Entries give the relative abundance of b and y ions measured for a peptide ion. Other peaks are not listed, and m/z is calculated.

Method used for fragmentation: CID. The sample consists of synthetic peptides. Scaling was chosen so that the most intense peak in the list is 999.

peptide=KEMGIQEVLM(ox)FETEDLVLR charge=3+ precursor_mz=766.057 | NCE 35
258.145|33 [b2]
280.149|13 [b5++]
288.203|259 [y2]
308.195|10 [y5++]
344.178|16 [b6++]
387.271|336 [y3]
389.185|49 [b3]
408.700|46 [b7++]
423.240|30 [y7++]
446.207|29 [b4]
458.234|120 [b8++]
500.355|175 [y4]
514.776|61 [b9++]
559.291|349 [b5]
561.295|203 [y9++]
588.294|320 [b10++]
615.382|440 [y5]
634.813|350 [y10++]
687.349|144 [b6]
691.355|410 [y11++]
726.349|917 [b12++]
740.889|158 [y12++]
744.425|999 [y6]
776.873|88 [b13++]
816.392|191 [b7]
841.394|308 [b14++]
845.473|964 [y7]
869.440|333 [y14++]
898.908|414 [b15++]
915.460|395 [b8]
925.982|39 [y15++]
954.493|72 [y16++]
955.450|585 [b16++]
974.515|435 [y8]
1020.013|82 [y17++]
1028.544|344 [b9]
1061.526|465 [b18++]
1084.534|50 [y18++]
1121.584|495 [y9]
1175.580|220 [b10]
1268.619|157 [y10]
1322.648|54 [b11]
1381.703|38 [y11]
1451.691|41 [b12]
1552.739|5 [b13]

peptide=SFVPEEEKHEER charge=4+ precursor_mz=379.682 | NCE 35
175.119|2 [y1]
217.106|3 [y3++]
233.458|2 [y5+++]
235.108|87 [b2]
276.472|6 [y6+++]
285.635|14 [y4++]
304.162|4 [y2]
319.486|10 [y7+++]
334.176|15 [b3]
349.683|10 [y5++]
362.500|7 [y8+++]
394.851|359 [y9+++]
414.204|5 [y6++]
427.874|999 [y10+++]
431.229|3 [b4]
433.204|5 [y3]
447.870|2 [b11+++]
476.897|37 [y11+++]
478.725|11 [y7++]
542.259|1 [b9++]
543.247|21 [y8++]
560.271|2 [b5]
570.263|4 [y4]
591.773|101 [y9++]
641.307|1 [y10++]
671.302|1 [b11++]
689.314|1 [b6]
698.358|1 [y5]
818.357|1 [b7]
827.401|1 [y6]
946.452|1 [b8]
956.443|1 [y7]

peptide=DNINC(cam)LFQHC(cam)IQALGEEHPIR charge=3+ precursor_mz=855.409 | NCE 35
261.661|16 [y4++]
288.203|6 [y2]
326.182|15 [y5++]
343.161|33 [b3]
385.256|162 [y3]
419.214|73 [y7++]
457.204|35 [b4]
475.756|44 [y8++]
511.275|49 [y9++]
522.315|160 [y4]
571.756|23 [b9++]
575.304|23 [y10++]
617.235|43 [b5]
631.846|12 [y11++]
651.357|125 [y5]
708.313|40 [b11++]
711.862|41 [y12++]
730.319|42 [b6]
772.343|116 [b12++]
780.391|272 [y13++]
780.400|272 [y6]
837.421|999 [y7]
864.403|25 [b14++]
877.387|16 [b7]
892.914|48 [b15++]
917.954|241 [y15++]
950.505|203 [y8]
957.435|34 [b16++]
974.497|178 [y16++]
1005.446|28 [b8]
1021.543|249 [y9]
1021.957|249 [b17++]
1139.012|26 [b19++]
1142.505|42 [b9]
1149.601|156 [y10]
1195.554|91 [b20++]
1225.097|13 [y20++]
1262.685|13 [y11]
1302.535|13 [b10]
1415.620|68 [b11]
1422.716|14 [y12]
1543.678|21 [b12]
1614.715|15 [b13]
1727.799|21 [b14]
1947.986|1 [y16]

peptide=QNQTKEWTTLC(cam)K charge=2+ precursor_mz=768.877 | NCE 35
243.109|40 [b2]
307.143|176 [y2]
365.180|27 [b6++]
371.167|33 [b3]
420.228|139 [y3]
458.220|97 [b7++]
469.226|31 [y7++]
472.215|999 [b4]
521.275|216 [y4]
533.273|126 [y8++]
559.267|120 [b9++]
600.310|97 [b5]
615.809|48 [b10++]
622.323|693 [y5]
647.827|78 [y10++]
695.825|160 [b11++]
729.353|111 [b6]
808.402|201 [y6]
915.432|11 [b7]
937.445|291 [y7]
1016.480|60 [b8]
1065.540|98 [y8]
1117.527|40 [b9]
1166.587|98 [y9]
1230.611|34 [b10]
1294.646|48 [y10]
1390.642|149 [b11]
1408.689|57 [y11]

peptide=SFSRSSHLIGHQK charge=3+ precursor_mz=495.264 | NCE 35
147.113|69 [y1]
235.108|50 [b2]
235.130|50 [y4++]
275.171|79 [y2]
283.140|20 [b5++]
291.672|70 [y5++]
348.214|113 [y6++]
395.186|556 [b7++]
412.230|124 [y3]
416.743|207 [y7++]
451.728|999 [b8++]
460.259|315 [y8++]
469.252|554 [y4]
478.241|449 [b4]
503.775|103 [y9++]
508.270|175 [b9++]
536.780|88 [b10++]
565.273|155 [b5]
582.336|765 [y5]
605.310|506 [b11++]
625.342|259 [y11++]
652.305|82 [b6]
669.339|592 [b12++]
695.420|210 [y6]
789.364|240 [b7]
832.479|29 [y7]
902.448|57 [b8]
919.511|3 [y8]
1015.532|74 [b9]
1072.553|30 [b10]
1209.612|7 [b11]

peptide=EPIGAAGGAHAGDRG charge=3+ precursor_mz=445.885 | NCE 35
174.087|1 [y3++]
227.103|15 [b2]
232.140|4 [y2]
238.117|4 [y5++]
306.646|38 [y6++]
340.187|10 [b3]
342.165|71 [y7++]
347.167|12 [y3]
370.675|779 [y8++]
397.208|23 [b4]
399.186|607 [y9++]
404.189|20 [y4]
431.214|162 [b10++]
434.705|999 [y10++]
466.733|8 [b11++]
468.245|3 [b5]
470.223|126 [y11++]
475.226|13 [y5]
495.244|3 [b12++]
498.734|425 [y12++]
539.282|8 [b6]
555.276|117 [y13++]
596.304|10 [b7]
603.802|14 [y14++]
630.808|29 [b14++]
653.325|4 [b8]
683.322|2 [y7]
724.362|1 [b9]
797.365|1 [y9]
996.461|1 [y12]

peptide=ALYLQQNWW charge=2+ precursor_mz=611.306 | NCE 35
185.128|42 [b2]
205.097|647 [y1]
348.192|367 [b3]
391.176|194 [y2]
461.276|404 [b4]
505.219|297 [y3]
589.334|569 [b5]
633.278|505 [y4]
717.393|394 [b6]
761.337|446 [y5]
831.436|148 [b7]
874.421|183 [y6]
1017.515|999 [b8]
1037.484|58 [y7]

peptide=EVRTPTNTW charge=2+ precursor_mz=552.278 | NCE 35
205.097|597 [y1]
229.118|57 [b2]
292.164|2 [b5++]
306.145|552 [y2]
385.219|252 [b3]
399.709|16 [b7++]
420.188|112 [y3]
438.222|23 [y7++]
450.233|708 [b8++]
486.267|229 [b4]
521.235|72 [y4]
583.320|11 [b5]
618.288|287 [y5]
684.367|174 [b6]
719.336|231 [y6]
798.410|458 [b7]
875.437|204 [y7]
899.458|999 [b8]
974.505|3 [y8]

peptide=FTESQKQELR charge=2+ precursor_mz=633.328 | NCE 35
249.123|111 [b2]
288.203|999 [y2]
337.203|22 [y5++]
361.179|28 [b6++]
378.166|46 [b3]
401.233|11 [y6++]
417.246|308 [y3]
425.209|3 [b7++]
444.749|398 [y7++]
465.198|61 [b4]
489.730|6 [b8++]
509.270|629 [y8++]
545.304|847 [y4]
546.272|196 [b9++]
559.794|764 [y9++]
593.257|199 [b5]
673.399|773 [y5]
721.352|93 [b6]
801.458|336 [y6]
849.410|127 [b7]
888.490|866 [y7]
978.453|665 [b8]
1017.532|491 [y8]
1091.537|134 [b9]
1118.580|31 [y9]

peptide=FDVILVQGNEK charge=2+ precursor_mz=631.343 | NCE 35
263.103|119 [b2]
276.155|28 [y2]
288.143|3 [y5++]
362.171|404 [b3]
390.198|145 [y3]
394.219|12 [y7++]
447.220|785 [y4]
450.761|28 [y8++]
475.255|396 [b4]
500.295|123 [y9++]
575.278|638 [y5]
588.339|540 [b5]
674.347|793 [y6]
687.408|577 [b6]
787.431|999 [y7]
815.466|416 [b7]
872.488|115 [b8]
900.515|393 [y8]
986.531|96 [b9]
999.583|185 [y9]
1114.610|15 [y10]
1115.573|108 [b10]